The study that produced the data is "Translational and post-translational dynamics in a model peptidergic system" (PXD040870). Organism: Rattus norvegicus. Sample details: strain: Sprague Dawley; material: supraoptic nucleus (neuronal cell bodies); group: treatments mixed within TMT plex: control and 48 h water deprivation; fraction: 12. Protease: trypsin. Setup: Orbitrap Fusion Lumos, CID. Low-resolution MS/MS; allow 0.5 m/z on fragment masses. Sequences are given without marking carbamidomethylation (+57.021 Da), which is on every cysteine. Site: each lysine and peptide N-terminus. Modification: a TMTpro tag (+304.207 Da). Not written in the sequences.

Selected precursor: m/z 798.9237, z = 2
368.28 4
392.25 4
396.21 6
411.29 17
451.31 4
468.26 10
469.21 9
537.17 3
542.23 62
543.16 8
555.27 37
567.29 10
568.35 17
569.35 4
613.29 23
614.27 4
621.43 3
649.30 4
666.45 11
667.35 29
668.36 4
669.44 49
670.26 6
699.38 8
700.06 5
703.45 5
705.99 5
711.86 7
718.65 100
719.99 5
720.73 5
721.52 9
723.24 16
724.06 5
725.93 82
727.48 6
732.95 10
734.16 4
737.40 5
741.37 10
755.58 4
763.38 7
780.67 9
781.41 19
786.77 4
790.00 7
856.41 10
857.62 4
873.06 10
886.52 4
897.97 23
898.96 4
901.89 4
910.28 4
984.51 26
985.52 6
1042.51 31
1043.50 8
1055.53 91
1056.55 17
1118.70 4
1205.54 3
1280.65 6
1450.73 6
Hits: {"SYPGFQAPQGLQ": "99%"}
Formula: C67[13C]7H110N16[15N]2O21
Monoisotopic mass: 1595.8268 Da
Error: +3.8 ppm
Cleavages seen: 7 of 11
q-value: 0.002
Source protein: Secretogranin-1 (Chgb, O35314)
Position in protein: 345-356
Organism: Rattus norvegicus
Identified fragments:
b7: 1055.53
y5: 542.23
b2: 555.27
y10: 1042.51
b6: 984.51
y6: 613.29
b7 M+1: 1056.55
y7: 741.37
b5: 856.41
y10 M+1: 1043.50
y5 M+1: 543.16
precursor-H2O++: 790.00
b6 M+1: 985.52
b11: 1450.73
b9: 1280.65
b1: 392.25
y6 M+1: 614.27
y11: 1205.54